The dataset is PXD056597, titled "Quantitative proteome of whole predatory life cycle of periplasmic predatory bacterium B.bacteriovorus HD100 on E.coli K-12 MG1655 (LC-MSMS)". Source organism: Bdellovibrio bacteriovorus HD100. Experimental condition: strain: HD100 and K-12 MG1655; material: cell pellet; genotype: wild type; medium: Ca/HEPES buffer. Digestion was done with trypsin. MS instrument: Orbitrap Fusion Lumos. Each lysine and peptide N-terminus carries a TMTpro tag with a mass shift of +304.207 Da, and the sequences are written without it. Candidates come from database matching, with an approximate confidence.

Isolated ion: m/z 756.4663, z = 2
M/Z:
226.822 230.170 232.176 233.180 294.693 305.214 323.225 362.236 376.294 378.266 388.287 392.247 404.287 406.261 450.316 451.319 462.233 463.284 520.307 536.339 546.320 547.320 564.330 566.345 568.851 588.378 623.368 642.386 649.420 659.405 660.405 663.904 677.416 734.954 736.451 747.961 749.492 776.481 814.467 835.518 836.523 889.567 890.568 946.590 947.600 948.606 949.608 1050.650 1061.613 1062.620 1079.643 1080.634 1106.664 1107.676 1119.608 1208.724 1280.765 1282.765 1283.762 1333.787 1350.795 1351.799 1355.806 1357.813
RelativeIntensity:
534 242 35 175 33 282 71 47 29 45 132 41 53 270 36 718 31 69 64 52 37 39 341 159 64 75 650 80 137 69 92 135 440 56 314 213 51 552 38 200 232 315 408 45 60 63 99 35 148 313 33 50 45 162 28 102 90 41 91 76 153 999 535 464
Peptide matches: {"TGTIVIGDK": "very high, 99%"}
Modifications: only the fixed ones; Formula: C55[13C]14H120N12[15N]4O20; Theoretical neutral mass: 1510.9216 Da; Precursor mass error: -2.3 ppm; Matched intensity: 44%; Neutral mass: 1510.918 Da; Stretches of unproven order: none
Assignments: cleaved tag 305.21 | a1 378.27 | b1 406.26 | y1 451.32 | b2 463.28 | a3 536.34 | b3-H2O 546.32 | b3 564.33 | y2 566.35 | y3 623.37 | a4 649.42 | b4-H2O 659.41 | b4 677.42 | y4 736.45 | b5 776.48 | y5 835.52 | b6 889.57 | b7 946.59 | y6 948.61 | b8 1061.61 | y8 1106.66